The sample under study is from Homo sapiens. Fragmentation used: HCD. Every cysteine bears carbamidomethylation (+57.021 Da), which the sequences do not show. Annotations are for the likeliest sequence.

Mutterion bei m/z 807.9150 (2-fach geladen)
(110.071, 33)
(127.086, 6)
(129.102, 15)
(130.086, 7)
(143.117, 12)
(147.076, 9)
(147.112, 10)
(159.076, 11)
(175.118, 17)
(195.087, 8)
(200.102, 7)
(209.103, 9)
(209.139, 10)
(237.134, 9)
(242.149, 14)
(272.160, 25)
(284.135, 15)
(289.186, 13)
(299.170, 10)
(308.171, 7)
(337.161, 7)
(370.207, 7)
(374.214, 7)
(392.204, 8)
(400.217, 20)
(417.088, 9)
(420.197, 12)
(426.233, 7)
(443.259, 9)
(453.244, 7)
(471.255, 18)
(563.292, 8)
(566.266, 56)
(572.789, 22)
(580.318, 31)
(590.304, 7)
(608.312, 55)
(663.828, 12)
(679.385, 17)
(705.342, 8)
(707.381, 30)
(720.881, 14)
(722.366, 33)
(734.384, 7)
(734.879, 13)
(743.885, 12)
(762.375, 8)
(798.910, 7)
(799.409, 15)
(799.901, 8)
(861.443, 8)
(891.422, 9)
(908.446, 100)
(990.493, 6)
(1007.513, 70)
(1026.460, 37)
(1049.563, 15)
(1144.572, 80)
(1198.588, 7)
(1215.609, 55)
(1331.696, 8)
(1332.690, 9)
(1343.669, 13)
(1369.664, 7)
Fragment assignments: 147.076 [y1 +Q], 284.135 [y2 +H], 566.266 [y6], 722.366 [y7 +R], 908.446 [y8 +W], 1007.513 [y9 +V], 1144.572 [y10 +H], 572.789 [y10++], 1215.609 [y11 +A], 1343.669 [y12 +Q], 159.076 [b2 +TG], 272.160 [b3 +L], 400.217 [b4 +Q], 471.255 [b5 +A], 608.312 [b6 +H], 707.381 [b7 +V], 1049.563 [b9 +WR], 1331.696 [b13], 734.879 [b14++ +H], 705.342 [y7-NH3], 891.422 [y8-NH3], 990.493 [y9-NH3], 1198.588 [y11-NH3], 663.828 [y12-NH3++], 453.244 [b5-H2O], 590.304 [b6-H2O], 443.259 [a5], 580.318 [a6], 679.385 [a7], 798.910 [precursor-H2O++], 195.087 [int GH], 200.102 [int QA], 209.103 [int AH], 209.139 [int HV-CO], 237.134 [int HV], 242.149 [int LQ], 299.170 [int GLQ], 308.171 [int AHV], 337.161 [int QAH], 370.207 [int GLQA], 420.197 [int PGAGH], 110.071 [immonium H], 1332.690 [b13 iso1]
Putative IDs:
1) TGLQAHVWRPGAGHQ	99%
PTMs: none | Chemical formula: C71H107N25O19 | Calculated mass: 1613.8175 Da | Precursor error: -1.3 ppm | Bonds covered: 10 of 14 | Precursor neutral mass: 1613.815 Da